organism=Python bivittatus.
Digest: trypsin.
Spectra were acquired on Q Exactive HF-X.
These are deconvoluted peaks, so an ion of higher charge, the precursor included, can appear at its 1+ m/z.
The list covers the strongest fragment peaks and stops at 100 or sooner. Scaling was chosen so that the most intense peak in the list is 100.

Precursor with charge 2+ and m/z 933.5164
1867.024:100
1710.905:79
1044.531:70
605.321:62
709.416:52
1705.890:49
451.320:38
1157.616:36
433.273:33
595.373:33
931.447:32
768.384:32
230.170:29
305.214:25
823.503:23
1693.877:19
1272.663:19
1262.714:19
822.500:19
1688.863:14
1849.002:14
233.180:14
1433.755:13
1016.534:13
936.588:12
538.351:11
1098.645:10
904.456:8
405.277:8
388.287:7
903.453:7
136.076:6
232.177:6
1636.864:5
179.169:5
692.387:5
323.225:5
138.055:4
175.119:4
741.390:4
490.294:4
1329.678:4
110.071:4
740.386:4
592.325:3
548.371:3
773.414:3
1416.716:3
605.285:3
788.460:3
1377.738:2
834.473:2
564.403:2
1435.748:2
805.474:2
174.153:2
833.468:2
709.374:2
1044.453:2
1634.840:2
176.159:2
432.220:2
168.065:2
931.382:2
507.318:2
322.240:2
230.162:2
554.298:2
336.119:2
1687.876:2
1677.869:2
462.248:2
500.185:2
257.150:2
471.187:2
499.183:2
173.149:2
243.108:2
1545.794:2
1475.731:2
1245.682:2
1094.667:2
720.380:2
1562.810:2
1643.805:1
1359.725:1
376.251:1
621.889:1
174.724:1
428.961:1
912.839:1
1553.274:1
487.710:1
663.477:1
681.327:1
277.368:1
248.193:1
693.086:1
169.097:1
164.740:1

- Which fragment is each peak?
  y1 +K[+304.2071] 451.320, y2 +S 538.351, y3 +G 595.373, y4 +N 709.416, y5 +I 822.500, y7 +YI 1098.645, y10 +GDY 1433.755, b1 +[+304.2071]-Q 433.273, b2 +G 490.294, b3 +D 605.321, b4 +Y 768.384, b5 +Y 931.447, b6 +I 1044.531, b7 +I 1157.616, y4-NH3 692.387, y5-NH3 805.474, a1 405.277, a4 740.386, a5 903.453, a6 1016.534, GDY internal 336.119, GDYY internal 499.183, immonium Y 136.076, tag ion 305.214

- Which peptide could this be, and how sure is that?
  [+304.2071]-QGDYYIINGSK[+304.2071]
Est. probability: 0.99
Other contenders: none close

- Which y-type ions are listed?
  y1, y2, y3, y4, y5, y7 and y10.

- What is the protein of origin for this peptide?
  Short/branched chain specific acyl-CoA dehydrogenase, mitochondrial (ACADSB, A0A9F2PL75), residues 196 to 206.

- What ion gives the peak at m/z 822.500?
  Assignment for m/z 822.500: y5, i.e. the last 5 residues (INGSK), charge 1+.